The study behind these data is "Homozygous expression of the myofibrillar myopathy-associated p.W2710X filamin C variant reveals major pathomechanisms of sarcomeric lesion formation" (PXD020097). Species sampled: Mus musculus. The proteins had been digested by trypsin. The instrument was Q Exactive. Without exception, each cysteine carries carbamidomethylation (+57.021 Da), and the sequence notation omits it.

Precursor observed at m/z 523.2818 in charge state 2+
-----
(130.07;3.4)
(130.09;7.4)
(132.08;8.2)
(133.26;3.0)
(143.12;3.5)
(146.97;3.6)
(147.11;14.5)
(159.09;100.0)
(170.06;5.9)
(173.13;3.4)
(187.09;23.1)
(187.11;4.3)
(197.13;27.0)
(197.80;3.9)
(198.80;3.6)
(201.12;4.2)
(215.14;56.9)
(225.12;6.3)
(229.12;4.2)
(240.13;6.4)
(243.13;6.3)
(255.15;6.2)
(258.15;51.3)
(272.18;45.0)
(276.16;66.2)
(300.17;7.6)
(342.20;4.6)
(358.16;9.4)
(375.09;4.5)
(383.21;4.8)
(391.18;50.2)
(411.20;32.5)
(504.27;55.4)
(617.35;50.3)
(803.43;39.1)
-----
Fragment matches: 147.11 y1 +K, 276.16 y2 +E, 391.18 y3 +D, 504.27 y4 +I, 617.35 y5 +I, 803.43 y6 +W, 243.13 b2 +EL, 130.09 y1-NH3, 258.15 y2-H2O, 300.17 y5-H2O^2, 225.12 b2-H2O, 411.20 b3-H2O, 215.14 a2, 201.12 int. ID-CO, 229.12 int. ID, 342.20 int. IID, 358.16 int. IDE, 159.09 Imm-W
Candidate: ELWIIDEK, 0.99
Theoretical neutral mass: 1044.5492 Da
Mass error: -0.1 ppm
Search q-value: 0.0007
Organism: Mus musculus
Observed mass: 1044.549 Da
Order not fixed by the main ion series: E1-L2